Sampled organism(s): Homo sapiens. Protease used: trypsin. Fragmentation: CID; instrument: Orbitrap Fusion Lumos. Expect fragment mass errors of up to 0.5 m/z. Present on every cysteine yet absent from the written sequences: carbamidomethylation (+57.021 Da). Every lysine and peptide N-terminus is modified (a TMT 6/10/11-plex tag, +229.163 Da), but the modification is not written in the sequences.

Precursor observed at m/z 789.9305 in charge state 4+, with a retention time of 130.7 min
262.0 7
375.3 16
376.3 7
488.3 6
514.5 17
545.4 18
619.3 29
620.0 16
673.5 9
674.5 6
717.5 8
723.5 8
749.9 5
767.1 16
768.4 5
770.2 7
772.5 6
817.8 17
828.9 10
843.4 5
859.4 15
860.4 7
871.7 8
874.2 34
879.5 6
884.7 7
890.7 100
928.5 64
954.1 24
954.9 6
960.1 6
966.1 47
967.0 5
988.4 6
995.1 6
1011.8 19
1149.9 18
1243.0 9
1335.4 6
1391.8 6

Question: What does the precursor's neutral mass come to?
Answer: Computed: 3155.693 Da. Method: (m/z − 1.00728) × 4.

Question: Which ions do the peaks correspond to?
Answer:
mz,ion
262.0,y2
375.3,y3
488.3,y4
545.4,y5
673.5,y6
859.4,y8
988.4,y9
514.5,b5²⁺
619.3,b7²⁺
717.5,b9²⁺
817.8,b11²⁺
874.2,b12²⁺
954.1,b13²⁺
1011.8,b14²⁺
1149.9,b16²⁺
1243.0,b18²⁺
1335.4,b20²⁺
1391.8,b21²⁺
860.4,y8 iso1

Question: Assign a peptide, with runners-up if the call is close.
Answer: ETPLKPIPVEALCDFEGEQGLISR
Confidence in the match: confident
Other candidates: n/a

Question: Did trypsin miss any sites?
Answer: None.

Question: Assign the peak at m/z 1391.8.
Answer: It is b21²⁺ at m/z 1391.8: the first 21 residues (ETPLKPIPVEALCDFEGEQGL), charge 2+.

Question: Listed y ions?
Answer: y2, y3, y4, y5, y6, y8 and y9.